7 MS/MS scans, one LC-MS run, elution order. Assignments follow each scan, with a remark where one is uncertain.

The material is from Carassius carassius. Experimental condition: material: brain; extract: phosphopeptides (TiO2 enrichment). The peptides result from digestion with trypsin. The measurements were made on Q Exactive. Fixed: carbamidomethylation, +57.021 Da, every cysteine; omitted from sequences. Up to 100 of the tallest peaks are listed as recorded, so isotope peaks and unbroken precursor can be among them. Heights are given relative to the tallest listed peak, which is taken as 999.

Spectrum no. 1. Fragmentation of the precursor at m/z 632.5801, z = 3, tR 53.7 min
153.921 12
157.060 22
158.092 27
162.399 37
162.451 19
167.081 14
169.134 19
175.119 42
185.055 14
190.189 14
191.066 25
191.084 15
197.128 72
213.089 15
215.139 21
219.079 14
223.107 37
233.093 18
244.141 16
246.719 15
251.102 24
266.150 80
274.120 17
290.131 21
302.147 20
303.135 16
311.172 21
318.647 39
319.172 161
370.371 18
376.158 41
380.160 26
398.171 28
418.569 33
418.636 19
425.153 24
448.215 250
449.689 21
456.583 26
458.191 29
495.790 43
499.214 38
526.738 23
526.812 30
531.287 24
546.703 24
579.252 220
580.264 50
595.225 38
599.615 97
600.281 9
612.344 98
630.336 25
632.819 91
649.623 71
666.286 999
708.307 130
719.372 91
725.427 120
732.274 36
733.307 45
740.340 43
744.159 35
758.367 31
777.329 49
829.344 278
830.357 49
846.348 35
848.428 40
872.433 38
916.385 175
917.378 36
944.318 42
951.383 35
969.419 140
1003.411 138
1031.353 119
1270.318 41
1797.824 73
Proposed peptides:
#1 SRT(ph)TS(ph)LSSSYSMEGSR 35%
#2 S(ph)RTTS(ph)LSSSYSMEGSR 20%
#3 SRT(ph)T(ph)SLSSSYSMEGSR 20%
#4 S(ph)RTT(ph)SLSSSYSMEGSR 10%
Protein: Protein NDRG2 (LOC113041674, A0A6P6J6Y2)
Fragment annotation (best match):
| m/z | ion |
|---|---|
| 175.119 | y1 |
| 319.172 | y3 |
| 448.215 | y4 |
| 579.252 | y5 |
| 290.131 | y5++ |
| 666.286 | y6 |
| 829.344 | y7 |
| 916.385 | y8 |
| 1003.411 | y9 |
| 244.141 | b2 |
| 425.153 | b3 |
| 158.092 | y1-NH3 |
| 302.147 | y3-NH3 |
| 449.689 | y8-H2O++ |
| 595.225 | b5-H3PO4 |
| 708.307 | b6-H3PO4 |
| 398.171 | b7-H3PO4++ |
| 191.084 | int SM-CO |
| 219.079 | int SM |
| 223.107 | int SY-CO |
| 233.093 | int SY-H2O |
| 251.102 | int SY |

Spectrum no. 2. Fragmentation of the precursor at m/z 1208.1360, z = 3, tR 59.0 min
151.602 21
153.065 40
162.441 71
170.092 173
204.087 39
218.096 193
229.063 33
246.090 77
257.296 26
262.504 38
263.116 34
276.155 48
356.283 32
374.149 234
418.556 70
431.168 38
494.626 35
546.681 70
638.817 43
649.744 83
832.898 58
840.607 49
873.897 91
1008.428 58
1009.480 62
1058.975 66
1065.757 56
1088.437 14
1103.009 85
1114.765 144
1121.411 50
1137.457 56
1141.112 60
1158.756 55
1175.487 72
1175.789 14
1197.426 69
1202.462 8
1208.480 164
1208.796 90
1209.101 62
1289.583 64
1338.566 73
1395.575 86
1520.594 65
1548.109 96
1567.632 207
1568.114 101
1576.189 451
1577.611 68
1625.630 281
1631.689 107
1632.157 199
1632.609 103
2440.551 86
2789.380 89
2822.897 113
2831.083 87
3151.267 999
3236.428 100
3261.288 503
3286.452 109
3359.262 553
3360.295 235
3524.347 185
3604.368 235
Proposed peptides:
#1 NMQGGDDDDDEEGETGLT(ph)EEEKEEEEKEVEK 85%
#2 another sequence or form 15%
Chemical formula: C139H217N36O73PS
Monoisotopic mass: 3621.3833 Da
Mass error: +0.8 ppm
Protein: Synaptotagmin (LOC113050156, A0A6P6K9U6)
Fragment annotation:
| m/z | ion |
|---|---|
| 276.155 | y2 |
| 638.817 | y10++ |
| 1395.575 | y23++ |
| 1568.114 | y26++ |
| 246.090 | b2 |
| 374.149 | b3 |
| 431.168 | b4 |
| 873.897 | y14-H3PO4++ |
| 1009.480 | y17-H3PO4++ |
| 3151.267 | y28-H3PO4 |
| 3359.262 | y29-H2O |
| 229.063 | b2-NH3 |
| 218.096 | a2 |
| 1175.487 | prec-H3PO4+++ |
| 1202.462 | prec-NH3+++ |

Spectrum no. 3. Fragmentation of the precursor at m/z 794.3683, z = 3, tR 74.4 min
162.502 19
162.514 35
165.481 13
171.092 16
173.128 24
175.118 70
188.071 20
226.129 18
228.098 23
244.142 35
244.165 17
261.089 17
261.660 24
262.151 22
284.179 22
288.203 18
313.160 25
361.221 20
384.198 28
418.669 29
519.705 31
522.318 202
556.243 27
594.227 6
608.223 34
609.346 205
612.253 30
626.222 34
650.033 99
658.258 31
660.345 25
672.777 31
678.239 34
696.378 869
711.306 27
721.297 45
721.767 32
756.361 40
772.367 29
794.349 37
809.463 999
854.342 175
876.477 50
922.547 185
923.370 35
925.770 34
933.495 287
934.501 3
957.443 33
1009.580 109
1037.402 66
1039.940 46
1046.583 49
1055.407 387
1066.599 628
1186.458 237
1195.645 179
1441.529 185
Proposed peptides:
#1 RSS(ph)AGSLDSNMEGSIISSPHIR 75%
#2 RS(ph)SAGSLDSNMEGSIISSPHIR 20%
Protein: IQ motif and SEC7 domain-containing protein 1-like isoform X1 (LOC113095923, A0A6P6P7C4)
Fragment annotation (best match):
| m/z | ion |
|---|---|
| 175.118 | y1 |
| 288.203 | y2 |
| 522.318 | y4 |
| 261.660 | y4++ |
| 609.346 | y5 |
| 696.378 | y6 |
| 809.463 | y7 |
| 922.547 | y8 |
| 1009.580 | y9 |
| 1066.599 | y10 |
| 1195.645 | y11 |
| 244.142 | b2 |
| 626.222 | b6 |
| 854.342 | b8 |
| 1055.407 | b10 |
| 1186.458 | b11 |
| 658.258 | b12++ |
| 226.129 | b2-H2O |
| 313.160 | b3-H3PO4 |
| 384.198 | b4-H3PO4 |
| 608.223 | b6-H2O |
| 721.297 | b7-H2O |
| 756.361 | b8-H3PO4 |
| 418.669 | b8-H2O++ |
| 923.370 | b9-H2O |
| 957.443 | b10-H3PO4 |
| 1037.402 | b10-H2O |
| 1441.529 | b14-H2O |
| 721.767 | b14-NH3++ |
| 261.089 | int ME |

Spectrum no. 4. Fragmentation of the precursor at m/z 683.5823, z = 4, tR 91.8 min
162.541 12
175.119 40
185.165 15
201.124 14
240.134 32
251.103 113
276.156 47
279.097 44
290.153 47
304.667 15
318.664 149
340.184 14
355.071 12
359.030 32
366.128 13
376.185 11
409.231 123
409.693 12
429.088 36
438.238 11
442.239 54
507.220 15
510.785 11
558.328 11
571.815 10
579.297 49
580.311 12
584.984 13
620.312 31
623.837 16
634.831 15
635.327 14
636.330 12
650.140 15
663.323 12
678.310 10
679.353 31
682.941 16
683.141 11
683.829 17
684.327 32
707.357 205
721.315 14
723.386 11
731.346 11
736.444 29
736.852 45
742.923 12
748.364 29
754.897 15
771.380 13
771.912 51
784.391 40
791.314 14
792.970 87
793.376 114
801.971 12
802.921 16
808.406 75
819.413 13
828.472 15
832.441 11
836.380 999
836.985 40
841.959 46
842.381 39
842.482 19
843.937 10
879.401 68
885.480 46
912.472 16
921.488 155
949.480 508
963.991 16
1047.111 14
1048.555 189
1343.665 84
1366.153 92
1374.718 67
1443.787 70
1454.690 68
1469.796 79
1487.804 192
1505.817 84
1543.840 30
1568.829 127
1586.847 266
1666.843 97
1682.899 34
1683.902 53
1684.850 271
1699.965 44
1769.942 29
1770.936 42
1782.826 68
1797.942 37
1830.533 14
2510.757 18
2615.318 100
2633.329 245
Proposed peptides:
#1 ARVDHGAEIVIETLRLS(ph)GGTS(ph)PHR 50%
#2 ARVDHGAEIVIET(ph)LRLSGGTS(ph)PHR 35%
#3 ARVDHGAEIVIETLRLS(ph)GGT(ph)SPHR 5%
Protein: Microtubule-associated protein (LOC113108378, A0A6P6Q501)
Fragment annotation (best match):
| m/z | ion |
|---|---|
| 175.119 | y1 |
| 409.231 | y3 |
| 791.314 | y7 |
| 721.315 | y12++ |
| 842.381 | y14++ |
| 1782.826 | y15 |
| 442.239 | b4 |
| 579.297 | b5 |
| 290.153 | b5++ |
| 318.664 | b6++ |
| 707.357 | b7 |
| 949.480 | b9 |
| 1048.555 | b10 |
| 1343.665 | y12-H3PO4 |
| 736.852 | y13-H3PO4++ |
| 1684.850 | y15-H3PO4 |
| 1797.942 | y16-H3PO4 |
| 963.991 | y17-H3PO4++ |
| 409.693 | b8-H2O++ |
| 921.488 | a9 |
| 1366.153 | prec++ |

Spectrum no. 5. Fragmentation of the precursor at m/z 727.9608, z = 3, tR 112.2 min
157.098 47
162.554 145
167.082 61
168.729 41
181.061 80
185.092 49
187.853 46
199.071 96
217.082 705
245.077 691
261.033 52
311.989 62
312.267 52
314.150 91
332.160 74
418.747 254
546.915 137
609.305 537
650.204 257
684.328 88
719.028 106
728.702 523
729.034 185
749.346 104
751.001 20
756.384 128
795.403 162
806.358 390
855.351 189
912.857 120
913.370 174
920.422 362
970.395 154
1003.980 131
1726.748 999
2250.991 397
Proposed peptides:
#1 DELDDERS(ph)QEEFPSFMK 90%
Chemical formula: C89H133N22O38PS
Monoisotopic mass: 2180.8609 Da
Mass error: -0.2 ppm
Fragment annotation:
| m/z | ion |
|---|---|
| 609.305 | y5 |
| 756.384 | y6 |
| 855.351 | y13++ |
| 912.857 | y14++ |
| 245.077 | b2 |
| 684.328 | y11-H3PO4++ |
| 806.358 | y13-H3PO4++ |
| 1726.748 | y14-H3PO4 |
| 920.422 | y15-H3PO4++ |
| 217.082 | a2 |
| 157.098 | int PS-CO |
| 167.082 | int PS-H2O |
| 185.092 | int PS |
| 314.150 | int FPS-H2O |
| 332.160 | int FPS |

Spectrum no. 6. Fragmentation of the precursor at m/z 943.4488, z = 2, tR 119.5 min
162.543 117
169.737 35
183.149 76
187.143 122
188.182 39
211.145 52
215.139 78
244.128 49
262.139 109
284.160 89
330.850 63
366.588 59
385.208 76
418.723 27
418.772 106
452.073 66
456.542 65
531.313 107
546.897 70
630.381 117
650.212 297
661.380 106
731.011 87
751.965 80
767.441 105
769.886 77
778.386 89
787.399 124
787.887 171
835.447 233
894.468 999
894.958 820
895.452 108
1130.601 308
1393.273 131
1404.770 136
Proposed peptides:
#1 TLS(ph)TSGESLYHVLGVDK 50%
#2 TLST(ph)SGESLYHVLGVDK 25%
#3 TLSTS(ph)GESLYHVLGVDK 20%
#4 TLSTSGES(ph)LYHVLGVDK 5%
Protein: DnaJ homolog subfamily C member 5 (LOC113076448, A0A6P6N773)
Fragment annotation (best match):
| m/z | ion |
|---|---|
| 262.139 | y2 |
| 531.313 | y5 |
| 630.381 | y6 |
| 767.441 | y7 |
| 215.139 | b2 |
| 244.128 | y2-H2O |
| 787.399 | y15-H3PO4++ |
| 284.160 | b3-H3PO4 |
| 385.208 | b4-H3PO4 |
| 187.143 | a2 |
| 894.468 | prec-H3PO4++ |

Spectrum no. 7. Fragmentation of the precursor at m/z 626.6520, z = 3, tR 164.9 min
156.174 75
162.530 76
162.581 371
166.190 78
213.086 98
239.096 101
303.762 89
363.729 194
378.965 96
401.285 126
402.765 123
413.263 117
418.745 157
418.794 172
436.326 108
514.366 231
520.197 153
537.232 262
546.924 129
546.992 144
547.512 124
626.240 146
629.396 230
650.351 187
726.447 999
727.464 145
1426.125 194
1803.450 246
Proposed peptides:
#1 (pyro)-QIS(ph)QDIKFEPDILLR 90%
Chemical formula: C82H133N20O28P
Monoisotopic mass: 1876.9336 Da
Mass error: +0.3 ppm
Fragment annotation:
| m/z | ion |
|---|---|
| 401.285 | y3 |
| 514.366 | y4 |
| 629.396 | y5 |
| 726.447 | y6 |
| 363.729 | y6++ |
| 537.232 | b5-H3PO4 |
| 213.086 | int PD |